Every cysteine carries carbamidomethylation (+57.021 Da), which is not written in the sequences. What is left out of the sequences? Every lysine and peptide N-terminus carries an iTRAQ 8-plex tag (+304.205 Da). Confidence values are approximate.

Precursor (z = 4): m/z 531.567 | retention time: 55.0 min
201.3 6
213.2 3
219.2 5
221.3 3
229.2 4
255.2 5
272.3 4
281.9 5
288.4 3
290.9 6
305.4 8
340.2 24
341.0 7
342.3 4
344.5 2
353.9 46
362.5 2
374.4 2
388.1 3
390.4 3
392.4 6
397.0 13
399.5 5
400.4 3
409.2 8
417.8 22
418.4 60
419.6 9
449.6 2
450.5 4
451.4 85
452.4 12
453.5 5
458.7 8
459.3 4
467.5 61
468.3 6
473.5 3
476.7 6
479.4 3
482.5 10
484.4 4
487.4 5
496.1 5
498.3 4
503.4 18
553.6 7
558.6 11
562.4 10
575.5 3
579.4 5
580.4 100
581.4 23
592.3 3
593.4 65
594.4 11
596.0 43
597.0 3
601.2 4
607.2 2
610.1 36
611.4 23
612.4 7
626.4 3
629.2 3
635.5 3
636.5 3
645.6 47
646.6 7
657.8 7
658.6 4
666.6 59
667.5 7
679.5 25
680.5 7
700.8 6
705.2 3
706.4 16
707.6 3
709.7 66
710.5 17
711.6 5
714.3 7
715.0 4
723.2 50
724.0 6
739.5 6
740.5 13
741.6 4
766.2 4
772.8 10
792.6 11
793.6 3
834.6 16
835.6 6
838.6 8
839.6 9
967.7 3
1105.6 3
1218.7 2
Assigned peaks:
451.4 → y1 +K
580.4 → y2 +E
679.5 → y3 +V
340.2 → y3(2+)
792.6 → y4 +L
397.0 → y4(2+)
596.0 → y8(2+)
645.6 → y9(2+) +V
709.7 → y10(2+) +Q
766.2 → y11(2+) +I
392.4 → b1 +S
479.4 → b2 +S
593.4 → b3 +N
706.4 → b4 +I
353.9 → b4(2+)
834.6 → b5 +Q
417.8 → b5(2+)
467.5 → b6(2+) +V
1105.6 → b8 +GD
1218.7 → b9 +L
610.1 → b9(2+)
666.6 → b10(2+) +I
723.2 → b11(2+) +L
772.8 → b12(2+) +V
562.4 → y2-H2O
558.6 → y7-H2O(2+)
452.4 → y1 M+1
581.4 → y2 M+1
594.4 → b3 M+1
680.5 → y3 M+1
707.6 → b4 M+1
793.6 → y4 M+1
835.6 → b5 M+1
Best candidate: SSNIQVGDLILVEK
Reliability: near certain
PTMs: only the fixed ones
Formula: C80[13C]14H163N23[15N]2O29
Intensity explained: 68%
Backbone bonds with an ion: 12 of 13
Residues whose order the peaks leave open: G7-D8

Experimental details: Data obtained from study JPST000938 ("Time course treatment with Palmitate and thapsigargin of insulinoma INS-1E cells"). The sample was taken from Rattus rattus. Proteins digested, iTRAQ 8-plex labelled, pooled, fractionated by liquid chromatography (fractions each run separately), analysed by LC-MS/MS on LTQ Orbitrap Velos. The sample: material: INS-1E insulinoma cells; strain: INS-1E. Protease for the digest: trypsin. Setup: LTQ Orbitrap Velos, CID. Fragments were measured at unit resolution, so match them within 0.5 m/z.